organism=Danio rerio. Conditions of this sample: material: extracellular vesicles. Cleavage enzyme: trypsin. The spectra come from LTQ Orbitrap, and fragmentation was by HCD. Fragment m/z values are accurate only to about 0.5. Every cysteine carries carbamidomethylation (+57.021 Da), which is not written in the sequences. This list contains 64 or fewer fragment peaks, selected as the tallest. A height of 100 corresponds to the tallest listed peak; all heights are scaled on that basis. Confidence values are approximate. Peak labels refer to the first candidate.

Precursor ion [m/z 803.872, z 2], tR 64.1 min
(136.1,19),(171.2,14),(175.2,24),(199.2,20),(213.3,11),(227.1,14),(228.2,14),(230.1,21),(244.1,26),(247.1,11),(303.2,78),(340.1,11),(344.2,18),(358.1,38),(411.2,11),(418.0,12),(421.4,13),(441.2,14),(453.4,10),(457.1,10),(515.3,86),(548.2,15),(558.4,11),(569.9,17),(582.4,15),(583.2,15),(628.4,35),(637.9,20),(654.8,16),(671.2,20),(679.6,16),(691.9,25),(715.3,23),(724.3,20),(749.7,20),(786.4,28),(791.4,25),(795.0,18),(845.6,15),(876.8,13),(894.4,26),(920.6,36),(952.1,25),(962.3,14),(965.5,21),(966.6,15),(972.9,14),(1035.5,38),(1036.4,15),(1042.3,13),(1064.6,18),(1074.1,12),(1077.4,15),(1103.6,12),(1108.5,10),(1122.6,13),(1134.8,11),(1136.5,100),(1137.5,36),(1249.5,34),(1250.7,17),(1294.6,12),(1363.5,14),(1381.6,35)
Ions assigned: 175.2 y1 +R, 303.2 y2 +Q, 515.3 y4 +PD, 628.4 y5 +L, 791.4 y6 +Y, 920.6 y7 +E, 1035.5 y8 +D, 1136.5 y9 +T, 1249.5 y10 +L, 230.1 b2 +DN, 358.1 b3 +Q, 340.1 b3-H2O, 962.3 b8-NH3, 795.0 precursor-H2O++, 136.1 imm. Y, 1036.4 y8 isotope, 1137.5 y9 isotope, 1250.7 y10 isotope
Candidate: DNQLTDEYLPDQR - confident
Molecular formula: C67H103N19O27; Theoretical neutral mass: 1605.7271 Da; From protein: Nidogen-2 isoform X1 (nid2a, A0A8M2BH70); Residues: 1778-1790; Stretches of unproven order: D1-N2, P10-D11